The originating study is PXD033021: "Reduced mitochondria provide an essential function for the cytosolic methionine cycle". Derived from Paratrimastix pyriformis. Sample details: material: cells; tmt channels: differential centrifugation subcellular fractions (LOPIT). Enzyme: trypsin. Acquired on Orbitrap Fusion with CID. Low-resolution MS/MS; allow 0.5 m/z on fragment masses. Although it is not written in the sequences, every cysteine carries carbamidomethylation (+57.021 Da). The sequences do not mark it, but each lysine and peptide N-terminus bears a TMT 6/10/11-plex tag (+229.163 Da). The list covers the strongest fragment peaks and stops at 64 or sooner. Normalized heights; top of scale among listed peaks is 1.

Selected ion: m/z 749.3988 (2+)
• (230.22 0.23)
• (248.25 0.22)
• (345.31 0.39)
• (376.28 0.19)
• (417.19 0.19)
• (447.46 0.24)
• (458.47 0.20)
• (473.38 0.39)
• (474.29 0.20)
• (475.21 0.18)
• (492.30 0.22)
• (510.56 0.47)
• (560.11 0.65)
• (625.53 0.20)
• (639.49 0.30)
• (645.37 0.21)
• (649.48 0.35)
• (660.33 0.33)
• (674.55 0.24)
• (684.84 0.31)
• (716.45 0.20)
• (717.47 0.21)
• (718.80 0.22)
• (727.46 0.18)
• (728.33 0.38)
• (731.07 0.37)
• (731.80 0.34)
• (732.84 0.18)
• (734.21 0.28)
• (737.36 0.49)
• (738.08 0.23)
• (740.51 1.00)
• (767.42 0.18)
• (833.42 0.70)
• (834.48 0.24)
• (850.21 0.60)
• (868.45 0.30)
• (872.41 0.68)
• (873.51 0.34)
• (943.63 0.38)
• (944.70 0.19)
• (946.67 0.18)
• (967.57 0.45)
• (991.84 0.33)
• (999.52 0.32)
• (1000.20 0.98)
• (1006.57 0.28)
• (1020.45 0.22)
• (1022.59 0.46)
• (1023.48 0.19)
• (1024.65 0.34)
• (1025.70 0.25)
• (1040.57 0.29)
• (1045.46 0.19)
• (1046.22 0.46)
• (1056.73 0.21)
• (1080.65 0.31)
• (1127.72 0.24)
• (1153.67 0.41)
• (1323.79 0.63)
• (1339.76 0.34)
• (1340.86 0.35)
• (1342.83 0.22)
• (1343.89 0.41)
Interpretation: DFFQTVLQDR
Estimated probability: 99%
Close rivals: none
PTMs: only the fixed ones
Molecular formula: C65[13C]4H105N16[15N]O20
Calculated mass: 1496.7826 Da
Intensity explained: 21%
Protein: F-box domain-containing protein (PAPYR_4781, A0ABQ8ULD6)
Protein positions: 92-101
Neutral mass: 1496.783 Da
Peak annotations: 1006.57 [y8], 1153.67 [y9], 345.31 [b1], 492.30 [b2], 639.49 [b3], 767.42 [b4], 868.45 [b5], 967.57 [b6], 1080.65 [b7], 1323.79 [b9], 740.51 [precursor-H2O++]